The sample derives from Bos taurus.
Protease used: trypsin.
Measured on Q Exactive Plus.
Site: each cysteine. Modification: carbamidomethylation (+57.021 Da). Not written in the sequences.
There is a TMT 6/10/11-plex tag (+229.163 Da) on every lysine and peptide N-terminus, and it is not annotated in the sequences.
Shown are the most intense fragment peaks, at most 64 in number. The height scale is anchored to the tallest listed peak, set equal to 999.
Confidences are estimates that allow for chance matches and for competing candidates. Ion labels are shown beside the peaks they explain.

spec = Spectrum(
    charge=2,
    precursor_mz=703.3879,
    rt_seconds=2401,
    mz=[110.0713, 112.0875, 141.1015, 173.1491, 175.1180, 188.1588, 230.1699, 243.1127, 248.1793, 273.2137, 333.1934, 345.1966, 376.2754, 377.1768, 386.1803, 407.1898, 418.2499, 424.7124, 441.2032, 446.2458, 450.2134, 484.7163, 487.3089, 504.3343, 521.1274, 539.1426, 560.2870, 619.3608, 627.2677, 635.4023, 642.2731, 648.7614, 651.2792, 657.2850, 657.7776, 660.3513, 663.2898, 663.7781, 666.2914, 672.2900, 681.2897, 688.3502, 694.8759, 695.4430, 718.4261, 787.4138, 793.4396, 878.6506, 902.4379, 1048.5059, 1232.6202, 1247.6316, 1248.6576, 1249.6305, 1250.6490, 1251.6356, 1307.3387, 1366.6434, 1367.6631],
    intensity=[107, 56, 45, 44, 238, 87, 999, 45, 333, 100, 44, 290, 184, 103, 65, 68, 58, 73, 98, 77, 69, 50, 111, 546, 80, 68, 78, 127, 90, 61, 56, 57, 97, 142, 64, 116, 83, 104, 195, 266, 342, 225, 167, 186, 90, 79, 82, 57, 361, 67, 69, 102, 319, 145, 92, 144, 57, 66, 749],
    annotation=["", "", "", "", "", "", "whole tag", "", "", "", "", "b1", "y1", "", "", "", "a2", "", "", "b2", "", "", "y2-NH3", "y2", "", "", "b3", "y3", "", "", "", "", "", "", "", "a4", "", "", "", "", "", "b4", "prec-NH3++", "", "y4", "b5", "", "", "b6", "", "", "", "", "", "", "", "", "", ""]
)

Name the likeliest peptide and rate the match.
  DTNQVDQK 0.99

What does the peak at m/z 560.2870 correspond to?
At m/z 560.2870: b3, corresponding to the first 3 residues (DTN), charge 1+.

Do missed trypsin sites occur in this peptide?
The peptide contains none.

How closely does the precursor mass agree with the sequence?
Calc. m/z 703.3880, error -0.1 ppm.